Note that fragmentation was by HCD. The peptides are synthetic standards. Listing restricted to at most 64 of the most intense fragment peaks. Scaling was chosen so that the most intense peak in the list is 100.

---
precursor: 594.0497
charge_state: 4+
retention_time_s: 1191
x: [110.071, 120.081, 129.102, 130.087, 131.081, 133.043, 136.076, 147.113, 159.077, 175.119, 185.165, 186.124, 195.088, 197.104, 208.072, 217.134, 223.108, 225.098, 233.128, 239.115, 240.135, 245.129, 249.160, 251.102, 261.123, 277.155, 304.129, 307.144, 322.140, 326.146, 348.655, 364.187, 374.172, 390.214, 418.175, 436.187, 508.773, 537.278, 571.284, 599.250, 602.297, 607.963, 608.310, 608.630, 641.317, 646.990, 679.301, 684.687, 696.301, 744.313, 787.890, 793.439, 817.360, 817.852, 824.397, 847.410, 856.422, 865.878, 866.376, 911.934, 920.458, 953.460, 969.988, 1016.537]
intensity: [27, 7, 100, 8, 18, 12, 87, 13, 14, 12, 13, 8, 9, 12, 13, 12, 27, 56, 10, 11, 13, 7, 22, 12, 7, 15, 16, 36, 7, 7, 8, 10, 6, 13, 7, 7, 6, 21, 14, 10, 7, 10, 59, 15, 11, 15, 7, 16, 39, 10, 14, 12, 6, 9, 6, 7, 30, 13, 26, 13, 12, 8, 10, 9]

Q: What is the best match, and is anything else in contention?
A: ASYLVQHGRLHTGEKPYEC[+57.0215]K
Certainty: 0.99
Other candidates: -

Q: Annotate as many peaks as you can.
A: 129.102 is y1-H2O | 136.076 is imm(Y) | 696.301 is y5 | 307.144 is y2 | 110.071 is imm(H) | 223.108 is internal SY-CO | 249.160 is internal YL-CO | 131.081 is a2 | 304.129 is b3-H2O | 684.687 is y17^3+ | 277.155 is internal YL | 646.990 is y16^3+ | 571.284 is y14^3+ | 159.077 is b2 | 787.890 is y13^2+ | 147.113 is y1 | 911.934 is y15-NH3^2+ | 251.102 is internal SY | 133.043 is imm(C(cam)) | 920.458 is y15^2+ | 239.115 is internal HT | 599.250 is y4 | 969.988 is y16^2+ | 364.187 is internal SYL | 233.128 is internal PY-CO | 195.088 is internal HG | 130.087 is y1-NH3 | 348.655 is y5^2+ | 418.175 is y3-H2O | 261.123 is internal PY | 322.140 is b3 | 847.410 is y14-H2O^2+ | 436.187 is y3 | 824.397 is y6

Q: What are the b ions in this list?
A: b2 and b3.

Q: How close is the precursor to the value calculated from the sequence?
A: Using the theoretical m/z of 594.0497, one obtains an error of +0.1 ppm.